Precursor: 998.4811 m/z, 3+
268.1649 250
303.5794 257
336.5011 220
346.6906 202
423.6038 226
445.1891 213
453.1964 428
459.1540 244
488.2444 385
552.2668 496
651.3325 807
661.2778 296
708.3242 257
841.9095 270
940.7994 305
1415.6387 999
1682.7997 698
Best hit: EM[Oxidation]EALAPPEEVVPAVPTNAQETWPSER
Certainty: weak
Assignments:
268.16  int. VPA
453.20  int. PPEE
459.15  b4-18
488.24  y4
552.27  y9^2
651.33  int. PPEEVV
661.28  b6
708.32  y12^2
841.91  y15^2
1415.64  y12
1682.80  y15

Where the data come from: Source species: Bos taurus. The sample: strain: German Holstein; material: kidney cortex and medulla; medium: total mixed ration, 15% crude protein. Cleaved with trypsin. The mass spectrometer was Q Exactive HF.